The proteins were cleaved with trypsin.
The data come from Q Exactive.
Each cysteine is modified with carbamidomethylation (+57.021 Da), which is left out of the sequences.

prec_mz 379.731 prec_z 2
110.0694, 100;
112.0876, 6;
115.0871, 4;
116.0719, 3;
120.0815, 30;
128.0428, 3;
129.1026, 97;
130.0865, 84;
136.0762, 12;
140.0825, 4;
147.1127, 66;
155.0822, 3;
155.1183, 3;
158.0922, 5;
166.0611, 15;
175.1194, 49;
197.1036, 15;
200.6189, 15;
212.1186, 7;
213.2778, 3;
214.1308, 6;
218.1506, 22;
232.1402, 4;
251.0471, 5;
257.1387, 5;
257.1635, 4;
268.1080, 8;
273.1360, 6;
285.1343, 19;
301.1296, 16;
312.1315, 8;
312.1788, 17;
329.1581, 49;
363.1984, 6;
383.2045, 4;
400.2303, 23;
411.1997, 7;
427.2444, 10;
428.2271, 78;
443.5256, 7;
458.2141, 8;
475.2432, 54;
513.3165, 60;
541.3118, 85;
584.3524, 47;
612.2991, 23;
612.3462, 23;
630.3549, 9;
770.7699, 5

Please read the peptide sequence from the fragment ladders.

The precursor's neutral mass is 757.447 Da, given m/z 379.731 and charge 2+.

We read the b series from the N-terminus, starting from a proton (1.007):
b2 214.1308: +213.1235 = perhaps G + R, or N + V (order unknown)
b3 329.1581: +115.0273 = D
b4 428.2271: +99.0690 = V
b5 541.3118: +113.0847 = L/I
b6 612.3462: +71.0344 = A
Delta (MH+ - H2O - last b): 128.10 = K

From these steps alone: [213.1235]DVLAK. L is written for L/I.

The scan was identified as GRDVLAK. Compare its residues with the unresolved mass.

213.1235 Da is GR, whose residues add up to 213.123.
Calculated mass 757.445 Da; observed 757.447 Da.

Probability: 95%
Fragment matches: R-NH3 immonium 112.0876 | y1-H2O 129.1026 | y1-NH3 130.0865 | y1 147.1127 | b2-NH3 197.1036 | b2 214.1308 | y2 218.1506 | b3-NH3 312.1315 | b3 329.1581 | a4 400.2303 | b4-NH3 411.1997 | b4 428.2271 | a5 513.3165 | b5 541.3118 | a6 584.3524 | b6 612.3462